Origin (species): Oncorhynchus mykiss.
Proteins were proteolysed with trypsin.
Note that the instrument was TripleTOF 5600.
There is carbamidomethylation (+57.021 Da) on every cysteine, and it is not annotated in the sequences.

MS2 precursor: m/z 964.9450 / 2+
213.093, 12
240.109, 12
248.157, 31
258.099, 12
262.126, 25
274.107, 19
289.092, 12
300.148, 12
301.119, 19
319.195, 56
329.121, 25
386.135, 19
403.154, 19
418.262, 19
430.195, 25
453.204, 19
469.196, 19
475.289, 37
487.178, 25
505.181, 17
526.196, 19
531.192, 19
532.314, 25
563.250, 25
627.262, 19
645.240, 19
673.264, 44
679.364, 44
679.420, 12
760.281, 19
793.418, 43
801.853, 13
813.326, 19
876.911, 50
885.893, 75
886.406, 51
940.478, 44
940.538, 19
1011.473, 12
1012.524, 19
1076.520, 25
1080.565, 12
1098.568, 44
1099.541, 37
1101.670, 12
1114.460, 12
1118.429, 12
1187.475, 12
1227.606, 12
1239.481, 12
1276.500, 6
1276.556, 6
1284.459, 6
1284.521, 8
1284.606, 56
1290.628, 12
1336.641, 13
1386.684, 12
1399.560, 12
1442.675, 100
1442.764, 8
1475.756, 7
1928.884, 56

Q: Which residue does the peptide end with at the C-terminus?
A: Residue: lysine (K).

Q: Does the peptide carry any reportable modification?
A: None to report.

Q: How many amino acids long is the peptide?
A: 20 residues.

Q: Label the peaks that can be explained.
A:
248.16	y2
319.20	y3
418.26	y4
475.29	y5
532.31	y6
679.36	y7
793.42	y8
940.48	y9
1098.57	y11
1227.61	y12
1284.61	y13
1442.68	y15
801.85	y16^2
885.89	y18^2
1080.57	y11-H2O
876.91	y18-H2O^2
469.20	b5-H2O
526.20	b6-H2O
627.26	b7-H2O
813.33	b9-H2O
1118.43	b12-H2O
289.09	ACG internal

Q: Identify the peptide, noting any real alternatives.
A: SAPACGTGESAFNFGGVATK
Chance of being right: 0.99